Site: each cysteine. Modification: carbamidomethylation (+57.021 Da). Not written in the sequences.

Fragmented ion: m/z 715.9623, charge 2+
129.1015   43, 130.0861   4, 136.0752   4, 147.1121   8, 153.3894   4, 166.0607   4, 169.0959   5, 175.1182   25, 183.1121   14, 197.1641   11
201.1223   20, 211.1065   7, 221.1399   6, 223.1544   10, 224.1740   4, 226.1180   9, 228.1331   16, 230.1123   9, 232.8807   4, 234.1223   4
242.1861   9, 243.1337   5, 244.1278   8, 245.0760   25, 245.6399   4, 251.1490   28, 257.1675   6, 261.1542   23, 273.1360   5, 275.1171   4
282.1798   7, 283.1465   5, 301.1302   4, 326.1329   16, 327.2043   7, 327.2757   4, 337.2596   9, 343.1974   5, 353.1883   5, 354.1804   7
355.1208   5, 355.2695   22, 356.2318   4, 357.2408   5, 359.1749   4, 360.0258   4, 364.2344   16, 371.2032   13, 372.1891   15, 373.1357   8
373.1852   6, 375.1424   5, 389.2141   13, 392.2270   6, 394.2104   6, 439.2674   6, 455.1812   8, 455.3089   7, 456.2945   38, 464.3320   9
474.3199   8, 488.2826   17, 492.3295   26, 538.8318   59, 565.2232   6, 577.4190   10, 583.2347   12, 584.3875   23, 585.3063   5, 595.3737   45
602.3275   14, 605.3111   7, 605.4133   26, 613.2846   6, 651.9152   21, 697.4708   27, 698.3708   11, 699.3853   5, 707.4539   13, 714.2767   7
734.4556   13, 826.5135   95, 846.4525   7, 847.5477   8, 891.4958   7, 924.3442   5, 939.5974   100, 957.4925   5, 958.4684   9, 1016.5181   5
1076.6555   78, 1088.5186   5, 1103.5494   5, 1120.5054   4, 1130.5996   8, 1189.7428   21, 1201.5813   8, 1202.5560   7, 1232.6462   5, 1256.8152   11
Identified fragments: 175.1182 is y1 +R | 456.2945 is y4 +PAI | 584.3875 is y5 +K | 697.4708 is y6 +I | 826.5135 is y7 +E | 939.5974 is y8 +L | 1076.6555 is y9 +H | 538.8318 is y9(2+) | 1189.7428 is y10 +I | 595.3737 is y10(2+) | 651.9152 is y11(2+) +L | 242.1861 is b2 +KL | 355.2695 is b3 +I | 492.3295 is b4 +H | 605.4133 is b5 +L | 734.4556 is b6 +E | 1256.8152 is b11 | 439.2674 is y4-NH3 | 224.1740 is b2-H2O | 337.2596 is b3-H2O | 474.3199 is b4-H2O | 327.2757 is a3 | 464.3320 is a4 | 577.4190 is a5 | 707.4539 is prec-NH3(2+) | 169.0959 is internal-PA | 223.1544 is internal-IH-CO | 243.1337 is internal-LE | 251.1490 is internal-IH | 282.1798 is internal-PAI | 364.2344 is internal-LIH
Suggested sequence: KLIHLEIKPAIR (99%)
PTMs: none
Chemical formula: C67H119N19O15
Bond coverage: 9 of 11

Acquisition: The sample was taken from Homo sapiens. Conditions of this sample: material: retinal pigment epithelium, organelle-enriched fraction; clinical group: early AMD (Minnesota Grading System stage 2). Proteins were cut into peptides with trypsin. For these measurements the instrument was Orbitrap Fusion Lumos.